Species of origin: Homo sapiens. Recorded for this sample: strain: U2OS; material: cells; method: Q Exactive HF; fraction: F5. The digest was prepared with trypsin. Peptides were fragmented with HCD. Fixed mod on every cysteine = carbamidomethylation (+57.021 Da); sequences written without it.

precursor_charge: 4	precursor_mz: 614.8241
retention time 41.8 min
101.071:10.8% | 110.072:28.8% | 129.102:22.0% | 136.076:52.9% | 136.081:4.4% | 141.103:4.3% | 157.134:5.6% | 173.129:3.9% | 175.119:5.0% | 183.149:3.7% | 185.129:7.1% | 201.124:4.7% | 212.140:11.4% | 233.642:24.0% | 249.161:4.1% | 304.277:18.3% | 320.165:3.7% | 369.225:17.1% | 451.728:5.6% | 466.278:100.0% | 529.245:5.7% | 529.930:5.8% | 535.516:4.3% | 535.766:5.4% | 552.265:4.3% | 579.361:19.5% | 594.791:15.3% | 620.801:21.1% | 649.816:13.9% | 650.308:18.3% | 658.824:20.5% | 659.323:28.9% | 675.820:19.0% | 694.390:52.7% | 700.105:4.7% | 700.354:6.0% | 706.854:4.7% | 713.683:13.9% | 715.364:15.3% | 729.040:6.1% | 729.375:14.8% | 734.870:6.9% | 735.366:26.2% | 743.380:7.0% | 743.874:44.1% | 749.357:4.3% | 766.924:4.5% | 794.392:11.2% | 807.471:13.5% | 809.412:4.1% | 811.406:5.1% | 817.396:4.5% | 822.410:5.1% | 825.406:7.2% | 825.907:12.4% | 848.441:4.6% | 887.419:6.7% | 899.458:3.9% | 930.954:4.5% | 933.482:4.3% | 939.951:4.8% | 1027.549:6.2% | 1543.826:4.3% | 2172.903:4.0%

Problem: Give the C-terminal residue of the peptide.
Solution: R = arginine.

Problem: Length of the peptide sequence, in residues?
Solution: Residues: 22.

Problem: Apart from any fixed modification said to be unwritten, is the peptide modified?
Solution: No.

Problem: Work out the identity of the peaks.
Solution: 175.12 = y1 +R | 369.23 = y3 +PP | 466.28 = y4 +P | 233.64 = y4++ | 579.36 = y5 +L | 694.39 = y6 +D | 807.47 = y7 +I | 1027.55 = y9 +GY | 887.42 = b8 | 594.79 = b11++ +TSL | 658.82 = b12++ +Q | 715.36 = b13++ +L | 743.87 = b14++ +G | 825.41 = b15++ +Y | 729.04 = b20+++ | 529.25 = b10-H2O++ | 649.82 = b12-H2O++ | 650.31 = b12-NH3++ | 706.85 = b13-NH3++ | 734.87 = b14-H2O++ | 735.37 = b14-NH3++ | 930.95 = b17-NH3++ | 101.07 = a1 | 173.13 = int(VT-CO) | 201.12 = int(VT) | 110.07 = H immonium | 136.08 = Y immonium | 659.32 = b12++ isotope | 729.38 = b20+++ isotope | 825.91 = b15++ isotope

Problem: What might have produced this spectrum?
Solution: QHEAQHGVTSLQLGYIDLPPPR
Chance of being right: 0.99
Runners-up: none

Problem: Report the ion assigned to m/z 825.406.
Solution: The ion at m/z 825.406 is b15++, corresponding to the first 15 residues (QHEAQHGVTSLQLGY), charge 2+.

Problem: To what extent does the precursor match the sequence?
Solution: theoretical_mz=614.8225; error=+2.6 ppm.